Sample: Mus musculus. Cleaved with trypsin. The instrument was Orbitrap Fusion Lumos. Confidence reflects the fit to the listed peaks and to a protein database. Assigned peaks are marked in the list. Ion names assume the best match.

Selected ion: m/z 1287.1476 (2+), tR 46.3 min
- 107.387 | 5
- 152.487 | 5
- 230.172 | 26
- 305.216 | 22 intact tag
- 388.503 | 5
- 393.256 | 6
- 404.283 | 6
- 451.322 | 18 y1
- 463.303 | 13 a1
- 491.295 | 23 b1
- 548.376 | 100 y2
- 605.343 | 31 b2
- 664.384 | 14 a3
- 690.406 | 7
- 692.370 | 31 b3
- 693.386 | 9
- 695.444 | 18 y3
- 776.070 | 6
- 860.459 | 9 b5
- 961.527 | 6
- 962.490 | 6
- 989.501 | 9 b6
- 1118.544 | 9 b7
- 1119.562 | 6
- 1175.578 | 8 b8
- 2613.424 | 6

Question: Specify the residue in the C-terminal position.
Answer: The residue is lysine (K).

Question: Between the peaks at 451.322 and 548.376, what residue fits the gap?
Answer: That is a gap of 97.054, so it matches proline (P) (residue mass 97.053).

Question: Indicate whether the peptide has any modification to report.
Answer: Yes. Reportable: a TMTpro tag on the N-terminus, carbamidomethylation on C12 and a TMTpro tag on K17.

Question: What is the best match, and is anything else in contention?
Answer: [+304.2071]-WNSPAEEGLSDC[+57.0215]EVFPK[+304.2071] (confidence 0.99)

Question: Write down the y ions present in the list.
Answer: y1, y2 and y3.

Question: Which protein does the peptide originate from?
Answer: Heat shock 70 kDa protein 4 (Hspa4, Q61316), residues 406 to 422.